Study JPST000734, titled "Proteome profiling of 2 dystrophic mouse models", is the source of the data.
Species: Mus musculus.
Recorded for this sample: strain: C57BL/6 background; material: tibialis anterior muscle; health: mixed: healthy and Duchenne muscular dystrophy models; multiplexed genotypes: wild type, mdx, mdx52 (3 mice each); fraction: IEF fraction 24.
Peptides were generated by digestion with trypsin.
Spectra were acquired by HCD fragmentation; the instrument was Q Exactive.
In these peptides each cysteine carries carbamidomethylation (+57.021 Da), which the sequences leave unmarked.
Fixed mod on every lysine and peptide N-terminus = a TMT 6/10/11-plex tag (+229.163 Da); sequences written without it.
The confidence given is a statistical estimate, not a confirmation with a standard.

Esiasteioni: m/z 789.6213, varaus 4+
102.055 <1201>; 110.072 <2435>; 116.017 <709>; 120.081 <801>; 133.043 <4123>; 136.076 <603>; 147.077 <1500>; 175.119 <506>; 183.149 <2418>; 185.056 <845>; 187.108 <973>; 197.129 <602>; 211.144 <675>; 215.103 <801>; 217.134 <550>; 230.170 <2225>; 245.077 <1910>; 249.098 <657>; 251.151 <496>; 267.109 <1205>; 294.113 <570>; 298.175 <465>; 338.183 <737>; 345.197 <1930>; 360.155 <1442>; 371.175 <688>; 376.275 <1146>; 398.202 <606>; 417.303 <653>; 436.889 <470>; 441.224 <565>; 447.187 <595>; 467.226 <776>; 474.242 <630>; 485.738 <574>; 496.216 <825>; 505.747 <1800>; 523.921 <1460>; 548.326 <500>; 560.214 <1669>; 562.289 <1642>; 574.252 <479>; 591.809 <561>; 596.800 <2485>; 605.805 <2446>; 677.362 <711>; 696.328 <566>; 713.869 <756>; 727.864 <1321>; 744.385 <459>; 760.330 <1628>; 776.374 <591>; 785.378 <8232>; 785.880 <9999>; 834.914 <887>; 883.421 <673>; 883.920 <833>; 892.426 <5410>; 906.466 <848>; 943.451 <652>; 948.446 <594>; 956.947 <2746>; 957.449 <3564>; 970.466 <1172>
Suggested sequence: DEGGRHEISPFDVDEICPISLHEM(+15.99)Q 99%
Chemical formula: C131[13C]4H208N35[15N]O47S2
Calculated mass: 3154.4539 Da
Bonds covered: 17 of 24
Species: Mus musculus
Precursor neutral mass: 3154.456 Da
Labelled peaks:
102.055 <1201> <Imm-E>; 110.072 <2435> <Imm-H>; 116.017 <709> <unassigned>; 120.081 <801> <Imm-F>; 133.043 <4123> <Imm-C(cam)>; 136.076 <603> <unassigned>; 147.077 <1500> <y1>; 175.119 <506> <unassigned>; 183.149 <2418> <internal PI-28>; 185.056 <845> <unassigned>; 187.108 <973> <internal DV-28>; 197.129 <602> <unassigned>; 211.144 <675> <internal PI>; 215.103 <801> <internal DV>; 217.134 <550> <unassigned>; 230.170 <2225> <tag ion>; 245.077 <1910> <internal DE>; 249.098 <657> <internal HE-18>; 251.151 <496> <internal LH>; 267.109 <1205> <internal HE>; 294.113 <570> <y2>; 298.175 <465> <internal ISP>; 338.183 <737> <internal SLH>; 345.197 <1930> <b1>; 360.155 <1442> <internal PFD>; 371.175 <688> <internal ICP>; 376.275 <1146> <unassigned>; 398.202 <606> <unassigned>; 417.303 <653> <unassigned>; 436.889 <470> <unassigned>; 441.224 <565> <b6(2+)>; 447.187 <595> <internal SPFD>; 467.226 <776> <internal HEIS>; 474.242 <630> <b2>; 485.738 <574> <y8(2+)>; 496.216 <825> <y4-64>; 505.747 <1800> <b7(2+)>; 523.921 <1460> <b12(3+)>; 548.326 <500> <unassigned>; 560.214 <1669> <y4>; 562.289 <1642> <b8(2+)>; 574.252 <479> <internal PFDVD>; 591.809 <561> <unassigned>; 596.800 <2485> <b9-18(2+)>; 605.805 <2446> <b9(2+)>; 677.362 <711> <internal PISLHE>; 696.328 <566> <y6-64>; 713.869 <756> <unassigned>; 727.864 <1321> <b11(2+)>; 744.385 <459> <b5>; 760.330 <1628> <y6>; 776.374 <591> <b12-18(2+)>; 785.378 <8232> <b12(2+)>; 785.880 <9999> <b12(2+) M+1>; 834.914 <887> <b13(2+)>; 883.421 <673> <b14-18(2+)>; 883.920 <833> <b14-17(2+)>; 892.426 <5410> <b14(2+)>; 906.466 <848> <y8-64>; 943.451 <652> <unassigned>; 948.446 <594> <unassigned>; 956.947 <2746> <b15(2+)>; 957.449 <3564> <b15(2+) M+1>; 970.466 <1172> <y8>